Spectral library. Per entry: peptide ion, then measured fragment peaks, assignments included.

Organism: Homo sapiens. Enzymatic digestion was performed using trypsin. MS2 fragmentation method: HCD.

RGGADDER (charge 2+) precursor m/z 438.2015
70.0660/0.13
75.0563/0.06
84.0449/0.04 "E-H2O immonium"
84.0816/0.24
101.0715/0.03 "int GA-CO"
102.0556/0.12 "E immonium"
110.0720/0.03
112.0877/0.09 "R-NH3 immonium"
115.0867/0.03
116.0708/0.03
129.0659/0.03 "int GA"
129.1028/0.20
130.0870/0.14
136.0617/0.04
136.0744/0.02
147.1132/0.34
152.0565/0.03
157.1084/0.04 "y(1)-H2O"
158.0930/0.06 "y(1)-NH3"
169.0612/0.07
175.1196/0.29 "y(1)"
186.0877/0.07 "int GGA"
204.1341/0.04
214.2501/0.02
240.1340/0.03
250.9622/0.09
251.9649/0.09
252.9576/0.29
258.1440/0.07
265.1205/0.07
269.1245/0.04
275.1714/0.03
276.1569/0.05
286.1515/0.05 "y(2)-H2O"
287.1351/0.04 "y(2)-NH3"
293.1120/0.04
304.1623/1.00 "y(2)"
321.9003/0.05
323.8689/0.04
325.8659/0.07
341.9951/0.08
342.1872/0.02 "b(4)"
342.9889/0.13
343.8756/0.10
347.1917/0.03
347.8790/0.03
385.2314/0.02
419.1893/0.06 "y(3)"
419.8498/0.03
421.2125/0.06
429.6898/0.11 "prec-NH3^2"
433.2389/0.03
440.1908/0.05 "b(5)-NH3"
457.2167/0.12 "b(5)"
500.2574/0.07
530.2224/0.13
555.2187/0.10 "b(6)-NH3"
572.2439/0.54 "b(6)"
601.2595/0.07
690.3370/0.03
701.2862/0.05 "b(7)"
702.2966/0.05
719.2954/0.06 "y(7)"
730.3033/0.07
ID confidence: 0.99

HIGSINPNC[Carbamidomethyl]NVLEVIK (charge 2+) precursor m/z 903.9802
129.1027/0.22 "y(1)-H2O"
130.0867/0.16 "y(1)-NH3"
136.0763/0.09
138.0667/0.08
147.1132/0.29 "y(1)"
175.1195/0.13
178.1343/0.11
201.1246/0.06 "int SI"
212.1039/0.05 "int NP"
223.1560/1.00 "a(2)"
229.1174/0.09 "int EV"
243.1342/0.11 "int LE"
251.1509/0.77 "b(2)"
260.1974/0.24 "y(2)"
272.1722/0.16
290.1619/0.11 "b(3)-H2O"
308.1711/0.07 "b(3)"
342.2045/0.06 "int VLE"
359.2659/0.14 "y(3)"
377.1933/0.10 "b(4)-H2O"
394.1129/0.05
395.2067/0.10 "b(4)"
472.2902/0.13
480.2959/0.08 "a(5)"
488.3072/0.13 "y(4)"
490.2777/0.14 "b(5)-H2O"
508.2887/0.14 "b(5)"
554.2537/0.08 "b(10)^2"
571.3607/0.08
585.2463/0.07 "int PNC[Carbamidomethyl]NV"
595.2685/0.07
601.3947/0.12 "y(5)"
603.7886/0.41 "b(11)^2"
605.3091/0.05 "b(6)-NH3"
622.3320/0.41 "b(6)"
651.8240/0.05 "b(12)-NH3^2"
660.3321/0.10 "b(12)^2"
699.3034/0.05
700.3989/0.14
716.3410/0.09 "b(13)-NH3^2"
724.8548/0.11 "b(13)^2"
775.4132/0.06
789.3965/0.08
799.4780/0.08
810.3528/0.05
827.3796/0.07
833.4316/0.05 "b(8)"
876.4661/0.17
886.9402/0.10
895.4779/0.11
926.4429/0.07
928.5211/0.11
993.4599/0.05 "b(9)"
1057.5497/0.13
1107.5042/0.10 "b(10)"
1185.6317/0.40 "y(10)"
1206.5714/0.19 "b(11)"
1299.6755/0.21 "y(11)"
1301.6379/0.16 "b(12)-H2O"
1319.6670/0.07 "b(12)"
1320.6456/0.06
1448.6967/0.16 "b(13)"
1547.7769/0.11 "b(14)"
1556.8175/0.35 "y(14)"
ID confidence: 0.99

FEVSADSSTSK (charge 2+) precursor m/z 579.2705
84.0453/0.35 "E-H2O immonium"
84.0816/0.58 "K-NH3 immonium"
86.0973/1.00
87.0562/0.08
101.0717/0.23
102.0557/0.25 "E immonium"
110.0720/0.31
112.0874/0.08
120.0813/0.38 "F immonium"
128.0713/0.11
129.0663/0.12
129.1028/0.40 "y(1)-H2O"
130.0868/0.20 "y(1)-NH3"
136.0623/0.10
136.0760/0.32
143.1184/0.62
147.1133/0.27 "y(1)"
152.0569/0.09
155.1187/0.15
159.0766/0.05
171.1133/0.22
175.1197/0.23
186.0911/0.05
189.0872/0.05
197.1291/0.05
199.0721/0.04
201.1237/0.07
212.1036/0.05
215.1401/0.12
217.0831/0.06
219.1172/0.32
227.1030/0.05
237.1344/0.04
240.0987/0.17
241.0796/0.06
243.1349/0.04
247.1112/0.07
249.1239/0.34 "a(2)"
249.1600/0.12
257.1247/0.05
277.1193/0.33 "b(2)"
298.1404/0.05
301.9233/0.04
319.1631/0.04
357.0697/0.06
375.2377/0.12
433.2083/0.05
449.2354/0.07
477.2312/0.12
512.2983/0.15
515.2865/0.06
545.2537/0.07
550.2852/0.05
611.3637/0.05
624.2787/0.04 "y(6)"
629.3058/0.07
637.3167/0.06
695.3192/0.07 "y(7)"
739.4216/0.06
782.3563/0.20 "y(8)"
792.3645/0.06
863.4032/0.08 "y(9)-H2O"
881.4273/0.17 "y(9)"
1089.4918/0.06
ID confidence: 0.99